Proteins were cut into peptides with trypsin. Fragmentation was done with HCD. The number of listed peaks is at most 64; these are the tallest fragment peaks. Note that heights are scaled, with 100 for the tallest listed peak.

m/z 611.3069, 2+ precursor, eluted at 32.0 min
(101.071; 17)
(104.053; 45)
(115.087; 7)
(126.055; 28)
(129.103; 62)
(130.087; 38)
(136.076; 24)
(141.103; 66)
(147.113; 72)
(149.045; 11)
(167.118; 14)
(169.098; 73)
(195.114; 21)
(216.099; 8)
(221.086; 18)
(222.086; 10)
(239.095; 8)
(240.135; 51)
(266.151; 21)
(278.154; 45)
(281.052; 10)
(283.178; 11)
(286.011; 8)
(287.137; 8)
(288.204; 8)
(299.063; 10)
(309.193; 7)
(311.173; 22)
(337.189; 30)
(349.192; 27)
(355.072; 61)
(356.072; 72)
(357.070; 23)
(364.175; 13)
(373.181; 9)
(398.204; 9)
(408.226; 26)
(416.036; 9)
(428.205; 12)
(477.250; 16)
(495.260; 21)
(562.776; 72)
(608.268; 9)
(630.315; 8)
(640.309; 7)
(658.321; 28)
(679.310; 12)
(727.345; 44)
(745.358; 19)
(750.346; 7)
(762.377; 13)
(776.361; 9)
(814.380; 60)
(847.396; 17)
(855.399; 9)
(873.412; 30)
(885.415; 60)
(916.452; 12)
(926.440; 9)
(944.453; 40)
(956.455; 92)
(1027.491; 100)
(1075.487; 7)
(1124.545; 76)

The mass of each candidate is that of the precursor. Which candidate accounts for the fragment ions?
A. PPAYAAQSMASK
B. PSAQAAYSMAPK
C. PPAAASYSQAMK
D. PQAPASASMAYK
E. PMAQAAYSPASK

C, i.e. PPAAASYSQAMK.

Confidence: 90%
Fragment annotation: immonium Q 101.071, immonium M 104.053, y1-H2O 129.103, y1-NH3 130.087, immonium Y 136.076, PA-CO internal 141.103, y1 147.113, a2 167.118, PA internal 169.098, b2 195.114, SQ internal 216.099, PAA internal 240.135, b3 266.151, y2 278.154, SQA internal 287.137, a4 309.193, PAAA internal 311.173, b4 337.189, y3 349.192, y6 2+ 364.175, PAAAS internal 398.204, b5 408.226, y4 477.250, b6 495.260, y11 2+ 562.776, b7-H2O 640.309, b7 658.321, y6 727.345, b8 745.358, y7 814.380, b9-H2O 855.399, b9 873.412, y8 885.415, a10 916.452, b10-H2O 926.440, b10 944.453, y9 956.455, y10 1027.491, b11 1075.487, y11 1124.545